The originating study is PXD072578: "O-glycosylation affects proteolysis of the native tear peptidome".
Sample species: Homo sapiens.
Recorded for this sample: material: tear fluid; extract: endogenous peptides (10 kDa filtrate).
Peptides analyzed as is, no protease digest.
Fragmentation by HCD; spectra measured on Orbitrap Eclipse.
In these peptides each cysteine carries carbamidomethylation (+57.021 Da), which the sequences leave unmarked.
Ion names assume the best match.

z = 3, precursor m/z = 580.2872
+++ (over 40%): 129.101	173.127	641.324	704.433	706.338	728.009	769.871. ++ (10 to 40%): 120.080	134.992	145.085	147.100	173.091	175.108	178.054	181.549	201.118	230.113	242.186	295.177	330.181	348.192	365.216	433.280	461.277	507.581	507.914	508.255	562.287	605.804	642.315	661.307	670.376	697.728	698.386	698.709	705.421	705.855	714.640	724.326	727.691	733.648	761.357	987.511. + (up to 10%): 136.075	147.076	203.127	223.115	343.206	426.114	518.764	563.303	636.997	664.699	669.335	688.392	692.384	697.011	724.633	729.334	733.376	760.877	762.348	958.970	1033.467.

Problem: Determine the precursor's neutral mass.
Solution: 1737.840 Da = 3 × (m/z − 1.00728).

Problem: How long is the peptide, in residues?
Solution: Number of residues: 15.

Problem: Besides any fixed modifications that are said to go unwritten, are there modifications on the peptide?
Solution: No modification to report.

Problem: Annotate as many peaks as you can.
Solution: 343.206 -> y(3) +RPA, 518.764 -> y(8)²⁺, 562.287 -> y(9)²⁺ +S, 605.804 -> y(10)²⁺ +S, 705.855 -> y(12)²⁺ +EA, 769.871 -> y(13)²⁺ +Q, 641.324 -> b(11)²⁺, 760.877 -> y(13)-H2O²⁺, 761.357 -> y(13)-NH3²⁺, 173.127 -> a(2), 120.080 -> immonium F

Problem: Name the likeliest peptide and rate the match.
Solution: SLQEASSFFQRDRPA (very strong)